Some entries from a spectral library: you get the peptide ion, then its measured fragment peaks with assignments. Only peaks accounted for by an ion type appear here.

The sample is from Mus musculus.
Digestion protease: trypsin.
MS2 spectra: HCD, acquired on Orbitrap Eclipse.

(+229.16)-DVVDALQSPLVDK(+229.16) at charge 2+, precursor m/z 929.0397
183.1491 4 PL-CO internal
211.1440 5 PL internal
230.1701 100 tag ion
298.1762 4 SPL internal
345.1971 95 b1
376.2758 73 y1
416.2706 22 a2
425.2393 4 PLVD internal
444.2656 36 b2
491.3026 20 y2
515.3389 6 a3
543.3339 19 b3
590.3712 11 y3
658.3608 88 b4
701.4033 5 a5
729.3978 45 b5
800.5074 30 y5
814.4874 6 a6
842.4816 26 b6
887.5391 17 y6
970.5396 17 b7
998.5716 5 y7-NH3
1015.5970 5 y7
1039.5609 5 b8-H2O
1057.5718 8 b8
1128.6809 4 y8
1199.7181 6 y9
Probability: 0.99

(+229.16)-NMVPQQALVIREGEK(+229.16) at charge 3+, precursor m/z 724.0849
226.1184 21 PQ internal
230.1700 100 tag ion
316.2183 11 a1
344.2131 53 b1
354.1772 22 PQQ internal
376.2758 31 y1
425.2144 11 PQQA internal
447.2588 29 a2
475.2538 74 b2
538.2985 8 PQQAL internal
546.3274 15 a3
562.3401 15 y3
574.3223 74 b3
637.3671 5 PQQALV internal
691.3829 13 y4
798.9677 27 y12²⁺
799.4694 33 y12²⁺ M+1
830.4580 7 y5-NH3
848.4976 5 y13²⁺
849.0037 6 y13²⁺ M+1
943.5417 8 y6-NH3
998.5325 7 b7
1042.6097 5 y7-NH3
1243.7572 4 y9
1244.7599 4 y9 M+1
1596.9265 20 y12
1597.9296 30 y12 M+1
Probability: 0.99